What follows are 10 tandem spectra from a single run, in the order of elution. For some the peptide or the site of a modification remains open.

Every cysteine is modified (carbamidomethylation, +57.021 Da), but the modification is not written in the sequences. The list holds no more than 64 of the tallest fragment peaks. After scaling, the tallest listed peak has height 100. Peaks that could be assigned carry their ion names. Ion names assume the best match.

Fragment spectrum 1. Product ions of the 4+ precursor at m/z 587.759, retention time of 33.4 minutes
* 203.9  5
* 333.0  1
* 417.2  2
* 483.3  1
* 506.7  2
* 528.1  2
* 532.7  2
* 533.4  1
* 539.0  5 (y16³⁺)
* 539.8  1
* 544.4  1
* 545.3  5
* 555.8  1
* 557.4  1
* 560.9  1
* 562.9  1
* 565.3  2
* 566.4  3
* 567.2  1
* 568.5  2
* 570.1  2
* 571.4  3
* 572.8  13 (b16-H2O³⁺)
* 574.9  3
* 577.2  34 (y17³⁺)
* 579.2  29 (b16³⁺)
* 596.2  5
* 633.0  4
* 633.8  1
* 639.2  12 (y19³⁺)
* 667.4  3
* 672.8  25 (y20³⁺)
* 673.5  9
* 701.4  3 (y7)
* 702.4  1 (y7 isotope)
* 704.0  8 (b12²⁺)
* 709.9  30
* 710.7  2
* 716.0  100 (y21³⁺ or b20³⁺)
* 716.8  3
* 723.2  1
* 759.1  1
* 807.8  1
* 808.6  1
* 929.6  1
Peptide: [+43.0058]-CETEGNPHTHEAGALSMAHAGK
Confidence: 85%
PTMs: carbamylation on the N-terminus
Share of listed intensity explained: 68%
Protein match: Peptidyl-prolyl cis-trans isomerase B (ppiB, P35137)
Order not shown by the fragments: C1-E2, E4-G5, P7-A12, G13-L15, M17-K22

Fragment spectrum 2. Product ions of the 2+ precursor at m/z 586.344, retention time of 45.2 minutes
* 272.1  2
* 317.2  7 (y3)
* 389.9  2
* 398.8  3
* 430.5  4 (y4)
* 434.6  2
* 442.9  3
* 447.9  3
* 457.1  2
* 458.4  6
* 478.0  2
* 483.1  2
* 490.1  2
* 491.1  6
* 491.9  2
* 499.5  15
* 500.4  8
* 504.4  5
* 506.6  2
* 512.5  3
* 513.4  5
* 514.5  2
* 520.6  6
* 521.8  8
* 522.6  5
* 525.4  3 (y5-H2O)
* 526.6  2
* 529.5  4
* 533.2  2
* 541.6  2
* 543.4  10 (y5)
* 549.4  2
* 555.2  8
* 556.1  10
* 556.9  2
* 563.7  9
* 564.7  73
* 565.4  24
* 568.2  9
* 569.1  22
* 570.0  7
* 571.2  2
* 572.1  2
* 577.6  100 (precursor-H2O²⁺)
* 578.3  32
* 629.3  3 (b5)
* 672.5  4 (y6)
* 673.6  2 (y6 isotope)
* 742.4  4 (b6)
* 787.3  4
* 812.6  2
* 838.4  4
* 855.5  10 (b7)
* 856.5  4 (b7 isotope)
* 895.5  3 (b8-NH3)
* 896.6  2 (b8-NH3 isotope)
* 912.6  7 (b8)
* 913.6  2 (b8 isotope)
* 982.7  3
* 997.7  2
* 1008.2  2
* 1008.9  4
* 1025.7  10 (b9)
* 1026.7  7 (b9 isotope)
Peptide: [+43.0058]-GKRDELLGLK
Confidence: 65%
Alternatives: GK[+43.0058]RDELLGLK (20%)
Too few site-determining ions to place the modification firmly.
Protein match: DNA-directed RNA polymerase subunit beta' (rpoC, P37871)

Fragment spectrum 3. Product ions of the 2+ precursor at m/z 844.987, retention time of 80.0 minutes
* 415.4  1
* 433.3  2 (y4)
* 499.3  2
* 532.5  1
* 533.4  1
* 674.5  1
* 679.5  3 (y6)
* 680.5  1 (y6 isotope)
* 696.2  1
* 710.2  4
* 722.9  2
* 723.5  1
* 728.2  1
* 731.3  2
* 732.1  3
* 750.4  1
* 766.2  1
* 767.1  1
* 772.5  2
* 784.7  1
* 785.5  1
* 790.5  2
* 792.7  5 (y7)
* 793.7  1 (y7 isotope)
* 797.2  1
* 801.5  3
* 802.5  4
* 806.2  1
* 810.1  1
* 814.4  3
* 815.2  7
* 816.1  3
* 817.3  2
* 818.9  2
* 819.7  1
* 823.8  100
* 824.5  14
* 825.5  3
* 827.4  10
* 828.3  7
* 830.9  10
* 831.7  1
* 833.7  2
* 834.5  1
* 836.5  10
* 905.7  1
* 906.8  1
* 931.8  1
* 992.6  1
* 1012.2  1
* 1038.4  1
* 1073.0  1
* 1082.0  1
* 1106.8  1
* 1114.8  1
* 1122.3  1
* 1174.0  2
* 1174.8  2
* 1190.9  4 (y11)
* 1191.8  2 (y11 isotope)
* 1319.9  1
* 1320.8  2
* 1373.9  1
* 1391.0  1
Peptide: NLAAEGGK[+43.0058]ILFVGTKK
Confidence: 35%

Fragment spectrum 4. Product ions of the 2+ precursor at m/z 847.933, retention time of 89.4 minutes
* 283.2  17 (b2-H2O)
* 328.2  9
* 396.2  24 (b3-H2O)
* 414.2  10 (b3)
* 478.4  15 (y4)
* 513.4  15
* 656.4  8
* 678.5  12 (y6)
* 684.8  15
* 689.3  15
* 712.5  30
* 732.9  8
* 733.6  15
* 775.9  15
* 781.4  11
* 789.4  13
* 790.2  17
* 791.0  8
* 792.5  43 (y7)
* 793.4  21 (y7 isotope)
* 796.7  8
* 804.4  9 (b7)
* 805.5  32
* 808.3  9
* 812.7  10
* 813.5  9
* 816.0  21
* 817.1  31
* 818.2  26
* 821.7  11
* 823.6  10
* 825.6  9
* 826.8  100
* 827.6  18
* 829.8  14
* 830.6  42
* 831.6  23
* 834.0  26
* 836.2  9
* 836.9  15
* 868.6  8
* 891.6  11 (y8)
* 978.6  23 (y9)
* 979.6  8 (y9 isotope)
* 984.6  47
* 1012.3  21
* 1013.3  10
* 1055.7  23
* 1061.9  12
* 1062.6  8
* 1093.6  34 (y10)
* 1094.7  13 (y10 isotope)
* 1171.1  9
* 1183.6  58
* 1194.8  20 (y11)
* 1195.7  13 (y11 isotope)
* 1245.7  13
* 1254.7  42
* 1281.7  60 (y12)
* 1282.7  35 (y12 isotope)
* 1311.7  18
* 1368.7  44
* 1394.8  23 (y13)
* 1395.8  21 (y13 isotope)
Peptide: [+43.0058]-EKISTDSVNAEFALK
Confidence: 80%

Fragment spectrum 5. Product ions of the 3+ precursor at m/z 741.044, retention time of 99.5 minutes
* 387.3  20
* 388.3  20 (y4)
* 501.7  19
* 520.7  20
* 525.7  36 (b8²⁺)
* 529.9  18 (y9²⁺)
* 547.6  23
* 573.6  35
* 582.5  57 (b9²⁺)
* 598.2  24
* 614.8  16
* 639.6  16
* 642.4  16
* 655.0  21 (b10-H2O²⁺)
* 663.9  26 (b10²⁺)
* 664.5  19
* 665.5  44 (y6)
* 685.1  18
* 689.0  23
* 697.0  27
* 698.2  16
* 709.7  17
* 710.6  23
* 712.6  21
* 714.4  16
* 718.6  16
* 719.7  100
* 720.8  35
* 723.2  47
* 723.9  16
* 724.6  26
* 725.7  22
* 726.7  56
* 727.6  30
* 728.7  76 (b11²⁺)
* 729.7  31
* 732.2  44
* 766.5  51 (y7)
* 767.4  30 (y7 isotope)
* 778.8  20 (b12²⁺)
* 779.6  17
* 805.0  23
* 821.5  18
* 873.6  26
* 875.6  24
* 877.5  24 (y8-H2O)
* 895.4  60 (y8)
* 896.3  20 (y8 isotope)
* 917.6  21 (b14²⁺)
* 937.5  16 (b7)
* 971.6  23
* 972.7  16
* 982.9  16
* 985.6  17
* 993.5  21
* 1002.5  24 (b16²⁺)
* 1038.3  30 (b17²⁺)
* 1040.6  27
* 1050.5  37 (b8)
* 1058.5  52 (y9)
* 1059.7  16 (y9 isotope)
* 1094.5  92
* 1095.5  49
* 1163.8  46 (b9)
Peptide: [+43.0058]-TKRTYDEILYETYNGIAK
Confidence: 65%
Alternatives: TK[+43.0058]RTYDEILYETYNGIAK (10%)
Too few site-determining ions to place the modification firmly.

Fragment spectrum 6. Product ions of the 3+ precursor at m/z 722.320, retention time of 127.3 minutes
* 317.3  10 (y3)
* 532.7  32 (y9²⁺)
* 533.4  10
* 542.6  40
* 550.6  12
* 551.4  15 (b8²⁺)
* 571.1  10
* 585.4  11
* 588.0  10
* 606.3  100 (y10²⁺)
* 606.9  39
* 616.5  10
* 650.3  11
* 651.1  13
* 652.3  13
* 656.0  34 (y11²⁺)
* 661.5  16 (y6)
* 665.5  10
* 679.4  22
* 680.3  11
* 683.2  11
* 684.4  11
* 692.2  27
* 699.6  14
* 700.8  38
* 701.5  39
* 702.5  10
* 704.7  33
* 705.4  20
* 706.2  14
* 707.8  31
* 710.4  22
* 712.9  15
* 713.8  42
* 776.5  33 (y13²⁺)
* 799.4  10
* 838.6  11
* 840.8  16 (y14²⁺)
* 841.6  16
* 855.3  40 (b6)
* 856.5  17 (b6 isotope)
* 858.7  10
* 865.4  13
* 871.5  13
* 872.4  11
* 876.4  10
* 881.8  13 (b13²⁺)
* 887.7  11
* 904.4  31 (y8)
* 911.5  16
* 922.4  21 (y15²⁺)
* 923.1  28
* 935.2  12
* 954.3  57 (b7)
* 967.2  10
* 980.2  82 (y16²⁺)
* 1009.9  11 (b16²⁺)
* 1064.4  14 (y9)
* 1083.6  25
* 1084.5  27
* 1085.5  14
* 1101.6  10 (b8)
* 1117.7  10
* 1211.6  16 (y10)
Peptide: [+43.0058]-YDYEQLVFCQDEQSGLK
Confidence: 75%

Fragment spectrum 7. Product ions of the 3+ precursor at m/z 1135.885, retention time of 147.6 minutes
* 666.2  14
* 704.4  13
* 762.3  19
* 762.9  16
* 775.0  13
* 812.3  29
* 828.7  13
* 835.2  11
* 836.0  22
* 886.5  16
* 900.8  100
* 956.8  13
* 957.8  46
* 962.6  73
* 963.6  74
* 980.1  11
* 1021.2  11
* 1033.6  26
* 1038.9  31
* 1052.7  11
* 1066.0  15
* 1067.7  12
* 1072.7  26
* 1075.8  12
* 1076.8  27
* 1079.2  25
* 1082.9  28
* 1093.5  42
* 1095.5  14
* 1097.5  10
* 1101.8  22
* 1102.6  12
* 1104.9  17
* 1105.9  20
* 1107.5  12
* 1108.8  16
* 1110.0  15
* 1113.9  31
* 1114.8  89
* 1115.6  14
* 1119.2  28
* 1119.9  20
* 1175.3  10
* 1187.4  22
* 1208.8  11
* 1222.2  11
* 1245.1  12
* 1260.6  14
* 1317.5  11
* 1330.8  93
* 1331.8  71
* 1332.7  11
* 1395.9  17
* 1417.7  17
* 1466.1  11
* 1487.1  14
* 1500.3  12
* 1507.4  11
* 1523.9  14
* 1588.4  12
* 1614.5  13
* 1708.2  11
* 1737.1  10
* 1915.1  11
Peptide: unknown

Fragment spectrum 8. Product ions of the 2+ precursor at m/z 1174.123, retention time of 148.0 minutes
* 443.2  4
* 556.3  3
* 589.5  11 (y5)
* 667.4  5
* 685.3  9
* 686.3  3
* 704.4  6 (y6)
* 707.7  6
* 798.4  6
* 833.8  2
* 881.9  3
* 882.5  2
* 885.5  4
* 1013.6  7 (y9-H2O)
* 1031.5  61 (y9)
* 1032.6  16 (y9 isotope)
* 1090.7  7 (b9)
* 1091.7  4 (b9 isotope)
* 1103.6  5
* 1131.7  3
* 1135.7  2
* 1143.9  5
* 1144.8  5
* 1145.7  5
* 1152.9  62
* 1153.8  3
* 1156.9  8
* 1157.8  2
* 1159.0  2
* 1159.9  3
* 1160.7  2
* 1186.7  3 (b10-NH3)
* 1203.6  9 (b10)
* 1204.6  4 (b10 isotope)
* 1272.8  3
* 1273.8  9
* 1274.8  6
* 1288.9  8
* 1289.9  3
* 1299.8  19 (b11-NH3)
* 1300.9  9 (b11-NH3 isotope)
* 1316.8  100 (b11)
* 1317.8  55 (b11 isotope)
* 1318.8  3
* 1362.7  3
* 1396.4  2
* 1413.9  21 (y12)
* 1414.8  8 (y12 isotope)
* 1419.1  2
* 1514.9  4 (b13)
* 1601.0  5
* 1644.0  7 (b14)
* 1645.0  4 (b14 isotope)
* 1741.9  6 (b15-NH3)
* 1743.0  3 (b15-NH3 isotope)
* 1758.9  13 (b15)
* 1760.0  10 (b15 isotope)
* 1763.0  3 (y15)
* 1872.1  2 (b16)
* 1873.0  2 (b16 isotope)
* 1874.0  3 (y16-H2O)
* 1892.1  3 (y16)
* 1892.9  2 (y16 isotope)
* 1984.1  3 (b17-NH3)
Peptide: [+43.0058]-VTVIEYADRILPTEDLEISK
Confidence: 80%

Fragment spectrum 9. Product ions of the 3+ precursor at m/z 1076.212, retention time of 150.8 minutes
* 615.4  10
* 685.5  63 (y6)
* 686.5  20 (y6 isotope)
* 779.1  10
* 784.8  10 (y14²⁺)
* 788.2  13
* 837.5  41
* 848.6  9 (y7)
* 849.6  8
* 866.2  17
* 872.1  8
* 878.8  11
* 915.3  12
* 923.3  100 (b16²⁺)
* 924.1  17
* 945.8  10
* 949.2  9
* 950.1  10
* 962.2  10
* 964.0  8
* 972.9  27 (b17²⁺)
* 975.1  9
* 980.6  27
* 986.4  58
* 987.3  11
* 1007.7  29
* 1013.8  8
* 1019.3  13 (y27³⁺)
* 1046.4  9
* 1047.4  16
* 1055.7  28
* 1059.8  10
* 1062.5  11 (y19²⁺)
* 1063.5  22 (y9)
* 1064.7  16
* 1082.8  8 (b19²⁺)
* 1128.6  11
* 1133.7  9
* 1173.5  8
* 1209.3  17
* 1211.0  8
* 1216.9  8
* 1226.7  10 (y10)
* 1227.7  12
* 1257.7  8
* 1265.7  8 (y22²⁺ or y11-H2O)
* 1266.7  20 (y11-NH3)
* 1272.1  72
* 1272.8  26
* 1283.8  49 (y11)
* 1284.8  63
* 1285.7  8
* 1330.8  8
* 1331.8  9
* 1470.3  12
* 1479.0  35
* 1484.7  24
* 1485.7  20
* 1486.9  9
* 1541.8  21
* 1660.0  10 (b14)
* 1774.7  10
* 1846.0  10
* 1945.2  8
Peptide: [+43.0058]-EVPNTLFQMLLRSSNAVGYTNYPDNVIK
Confidence: 50%

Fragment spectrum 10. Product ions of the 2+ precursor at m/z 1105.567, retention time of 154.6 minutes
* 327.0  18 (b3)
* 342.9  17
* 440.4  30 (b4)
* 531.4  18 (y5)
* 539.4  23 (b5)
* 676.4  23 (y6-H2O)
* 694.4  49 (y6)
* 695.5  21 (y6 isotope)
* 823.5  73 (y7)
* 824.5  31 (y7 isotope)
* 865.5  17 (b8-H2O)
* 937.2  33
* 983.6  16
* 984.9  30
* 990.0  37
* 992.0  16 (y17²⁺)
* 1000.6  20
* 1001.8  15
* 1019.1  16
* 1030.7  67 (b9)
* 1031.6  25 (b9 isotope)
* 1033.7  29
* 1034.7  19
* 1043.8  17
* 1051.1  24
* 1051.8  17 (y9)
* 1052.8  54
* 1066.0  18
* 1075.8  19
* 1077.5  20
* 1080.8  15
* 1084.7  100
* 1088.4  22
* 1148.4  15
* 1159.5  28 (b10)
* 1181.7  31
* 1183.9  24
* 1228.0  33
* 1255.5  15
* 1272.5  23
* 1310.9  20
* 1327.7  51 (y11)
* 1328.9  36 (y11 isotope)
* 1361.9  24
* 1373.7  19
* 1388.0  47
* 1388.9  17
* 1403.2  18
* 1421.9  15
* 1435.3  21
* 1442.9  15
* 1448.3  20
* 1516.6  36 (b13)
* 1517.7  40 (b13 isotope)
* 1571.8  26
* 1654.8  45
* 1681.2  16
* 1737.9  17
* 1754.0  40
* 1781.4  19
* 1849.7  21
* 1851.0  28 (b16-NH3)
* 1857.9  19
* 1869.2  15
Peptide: [+43.0058]-IAVLVTDQFEDIEYTSPVK
Confidence: 90%
PTMs: carbamylation on the N-terminus
Share of listed intensity explained: 37%
Protein match: Putative cysteine protease YraA (yraA, O06006)
Order not shown by the fragments: I1-A2, T6-Q8, D11-I12, T15-K19

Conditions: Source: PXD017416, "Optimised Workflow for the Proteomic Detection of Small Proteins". Species sampled: Bacillus subtilis subsp. subtilis str. 168. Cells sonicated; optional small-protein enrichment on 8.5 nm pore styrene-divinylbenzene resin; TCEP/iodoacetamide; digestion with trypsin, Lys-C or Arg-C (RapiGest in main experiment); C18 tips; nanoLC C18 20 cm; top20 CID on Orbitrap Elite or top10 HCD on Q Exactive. Experimental condition: strain: 168 trp+; material: cells; extract: Lys-C digest; method: LTQ Orbitrap Elite, CID. Protease: trypsin. Dissociation method: CID. MS2 resolution: low (0.5 m/z tolerance).